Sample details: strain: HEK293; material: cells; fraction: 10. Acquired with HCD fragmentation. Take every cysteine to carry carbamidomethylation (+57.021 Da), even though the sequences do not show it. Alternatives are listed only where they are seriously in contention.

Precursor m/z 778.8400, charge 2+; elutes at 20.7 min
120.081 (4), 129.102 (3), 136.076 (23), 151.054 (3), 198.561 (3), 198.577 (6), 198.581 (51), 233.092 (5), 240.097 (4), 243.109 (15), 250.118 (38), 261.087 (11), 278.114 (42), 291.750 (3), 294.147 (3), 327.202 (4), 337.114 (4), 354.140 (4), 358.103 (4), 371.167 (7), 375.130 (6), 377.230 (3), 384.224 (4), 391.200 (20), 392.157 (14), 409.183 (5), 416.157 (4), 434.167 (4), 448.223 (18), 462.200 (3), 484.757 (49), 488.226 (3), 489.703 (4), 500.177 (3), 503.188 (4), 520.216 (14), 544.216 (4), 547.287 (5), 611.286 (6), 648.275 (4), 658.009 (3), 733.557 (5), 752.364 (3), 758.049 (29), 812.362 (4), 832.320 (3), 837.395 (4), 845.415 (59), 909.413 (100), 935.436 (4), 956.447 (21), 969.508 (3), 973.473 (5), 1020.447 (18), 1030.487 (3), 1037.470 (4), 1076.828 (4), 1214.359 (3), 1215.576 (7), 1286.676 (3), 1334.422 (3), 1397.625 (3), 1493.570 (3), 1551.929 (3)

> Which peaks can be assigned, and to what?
{"909.41": "y8", "845.42": "y8-CH4SO", "278.11": "b2", "250.12": "a2", "136.08": "imm Y", "391.20": "y3", "448.22": "y4", "1020.45": "y9-NH3", "243.11": "int NQ", "520.22": "b4", "392.16": "b3", "261.09": "b2-NH3", "371.17": "int NQQ", "1215.58": "y11-CH4SO", "375.13": "b3-NH3", "611.29": "y5", "547.29": "y5-CH4SO", "973.47": "y9-CH4SO", "648.28": "b5", "384.22": "y4-CH4SO", "812.36": "y7", "503.19": "b4-NH3", "1037.47": "y9", "327.20": "y3-CH4SO", "294.15": "y2", "462.20": "int PSNY", "129.10": "y1-H2O"}

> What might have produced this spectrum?
NYNQQPSNYGPM[Oxidation]K (90%)

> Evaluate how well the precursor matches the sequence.
By calculation the m/z is 778.8435, which means an error of -4.6 ppm.